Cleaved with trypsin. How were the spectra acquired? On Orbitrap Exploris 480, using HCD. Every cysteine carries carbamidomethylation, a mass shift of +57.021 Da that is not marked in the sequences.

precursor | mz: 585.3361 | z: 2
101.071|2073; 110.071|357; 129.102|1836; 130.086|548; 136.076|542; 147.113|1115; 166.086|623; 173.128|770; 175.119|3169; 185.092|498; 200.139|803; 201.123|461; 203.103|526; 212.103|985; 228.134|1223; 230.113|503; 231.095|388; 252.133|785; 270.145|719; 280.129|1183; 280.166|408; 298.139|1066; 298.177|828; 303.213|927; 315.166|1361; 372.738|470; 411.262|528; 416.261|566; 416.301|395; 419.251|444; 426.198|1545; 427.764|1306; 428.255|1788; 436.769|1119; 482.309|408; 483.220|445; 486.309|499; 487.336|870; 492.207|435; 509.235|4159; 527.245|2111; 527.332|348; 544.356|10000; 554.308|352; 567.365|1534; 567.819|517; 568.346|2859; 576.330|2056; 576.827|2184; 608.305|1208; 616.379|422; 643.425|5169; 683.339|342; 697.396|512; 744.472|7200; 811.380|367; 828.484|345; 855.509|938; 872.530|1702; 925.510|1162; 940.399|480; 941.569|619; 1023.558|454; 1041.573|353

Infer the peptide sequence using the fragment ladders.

At charge 2+, a precursor m/z of 585.3361 gives a neutral mass of 1168.658 Da.

The y series goes from the C-terminus, and its starting value is water plus a proton (19.018):
y1 147.113: +128.095 = K
y2 303.213: +156.100 = R
y3 416.301: +113.088 = L/I
y4 487.336: +71.035 = A
y5 544.356: +57.020 = G
y6 643.425: +99.069 = V
y7 744.472: +101.047 = T
y8 872.530: +128.058 = Q
Spacing between the final y ion and MH+: 297.13 = an unassigned stretch

Here is the b series, read from the N-terminus and starting from a proton (1.007):
b(n) 298.139: +297.132 = an unassigned stretch
b(n) 426.198: +128.059 = Q
b(n) 527.245: +101.047 = T
b(n) 683.339: +156.094 = possibly R, or G + V (order not shown)
b(n) 1023.558: +340.219 = an unassigned stretch
What remains between the final b ion and the whole peptide (MH+, less water)? 128.10 = K

Together the steps give (297.132 Da)QTVGALRK, with each open stretch written as its mass. Any L could be I.

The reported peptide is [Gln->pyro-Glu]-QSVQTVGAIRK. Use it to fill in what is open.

297.132 Da is [Gln->pyro-Glu]-QSV, whose residues add up to 297.132.
The whole peptide comes to 1168.656 Da, against 1168.658 measured.

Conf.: firm, 99%
Explained peaks: Q immonium 101.07; y1-H2O 129.10; y1-NH3 130.09; y1 147.11; int(TV-CO) 173.13; int(VQ-CO) 200.14; int(TV) 201.12; int(QT-H2O) 212.10; int(VQ) 228.13; int(QT) 230.11; a3 270.15; b3-H2O 280.13; b3 298.14; y2 303.21; int(SVQ) 315.17; y7^2 372.74; y3 416.30; b4 426.20; y8-H2O^2 427.76; y8-NH3^2 428.26; y8^2 436.77; y4 487.34; b5-H2O 509.24; b5 527.25; y5-NH3 527.33; y5 544.36; p-H2O^2 576.33; p-NH3^2 576.83; b6-H2O 608.31; y6 643.43; b7 683.34; y7 744.47; y8-NH3 855.51; y8 872.53; b10 1023.56